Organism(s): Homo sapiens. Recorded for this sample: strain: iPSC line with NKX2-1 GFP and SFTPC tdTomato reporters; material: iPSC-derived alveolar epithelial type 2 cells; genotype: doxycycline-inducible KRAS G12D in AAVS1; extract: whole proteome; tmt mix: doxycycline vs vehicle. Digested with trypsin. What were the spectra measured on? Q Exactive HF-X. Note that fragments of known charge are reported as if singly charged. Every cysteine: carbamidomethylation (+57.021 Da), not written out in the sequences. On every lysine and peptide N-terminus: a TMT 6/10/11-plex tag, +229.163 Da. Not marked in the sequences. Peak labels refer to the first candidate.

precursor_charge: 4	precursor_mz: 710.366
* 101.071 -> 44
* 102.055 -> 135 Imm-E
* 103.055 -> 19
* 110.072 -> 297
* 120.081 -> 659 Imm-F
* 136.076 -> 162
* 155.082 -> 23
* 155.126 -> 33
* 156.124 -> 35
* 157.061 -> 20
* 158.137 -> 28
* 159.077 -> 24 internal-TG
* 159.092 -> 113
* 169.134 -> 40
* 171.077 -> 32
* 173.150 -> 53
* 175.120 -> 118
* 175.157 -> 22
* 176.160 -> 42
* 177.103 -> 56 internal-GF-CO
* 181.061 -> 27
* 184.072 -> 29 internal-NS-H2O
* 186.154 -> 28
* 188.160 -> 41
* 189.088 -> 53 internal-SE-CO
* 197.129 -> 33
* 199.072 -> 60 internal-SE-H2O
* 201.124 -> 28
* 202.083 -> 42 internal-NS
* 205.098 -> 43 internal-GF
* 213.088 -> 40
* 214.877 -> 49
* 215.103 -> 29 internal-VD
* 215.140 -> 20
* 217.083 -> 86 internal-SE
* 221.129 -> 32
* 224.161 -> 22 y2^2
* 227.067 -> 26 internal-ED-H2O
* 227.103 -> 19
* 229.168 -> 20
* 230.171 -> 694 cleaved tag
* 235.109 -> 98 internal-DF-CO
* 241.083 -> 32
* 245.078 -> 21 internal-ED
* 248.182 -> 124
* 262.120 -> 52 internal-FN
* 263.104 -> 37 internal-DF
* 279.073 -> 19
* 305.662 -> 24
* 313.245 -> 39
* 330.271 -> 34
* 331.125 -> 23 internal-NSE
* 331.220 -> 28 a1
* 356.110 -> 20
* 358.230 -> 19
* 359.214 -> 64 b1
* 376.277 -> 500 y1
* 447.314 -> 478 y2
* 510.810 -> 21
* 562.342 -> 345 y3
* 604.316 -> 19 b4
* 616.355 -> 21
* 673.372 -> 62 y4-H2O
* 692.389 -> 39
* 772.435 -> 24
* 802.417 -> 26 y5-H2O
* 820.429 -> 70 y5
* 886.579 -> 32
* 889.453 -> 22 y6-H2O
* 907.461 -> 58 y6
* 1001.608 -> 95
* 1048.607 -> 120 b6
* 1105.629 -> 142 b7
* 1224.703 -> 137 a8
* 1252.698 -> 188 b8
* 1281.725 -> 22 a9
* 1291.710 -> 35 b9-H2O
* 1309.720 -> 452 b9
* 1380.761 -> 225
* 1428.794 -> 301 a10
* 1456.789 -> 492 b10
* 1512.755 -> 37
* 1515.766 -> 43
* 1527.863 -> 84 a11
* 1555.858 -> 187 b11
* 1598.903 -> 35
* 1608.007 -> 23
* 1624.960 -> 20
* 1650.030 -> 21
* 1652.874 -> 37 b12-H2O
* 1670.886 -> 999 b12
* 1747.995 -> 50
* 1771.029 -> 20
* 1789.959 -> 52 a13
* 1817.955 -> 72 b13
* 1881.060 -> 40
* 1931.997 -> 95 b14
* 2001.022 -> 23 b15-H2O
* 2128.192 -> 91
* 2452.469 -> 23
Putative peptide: ETGSSKGFGFVDFNSEEDAK
Confidence: confident, 99%
Formula: C117[13C]12H195N26[15N]3O42
Calculated monoisotopic mass: 2837.4328 Da
Intensity explained: 74%
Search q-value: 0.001
Organism: Homo sapiens
Precursor neutral mass: 2837.435 Da
Order taken from the database: T2-S4, S5-K6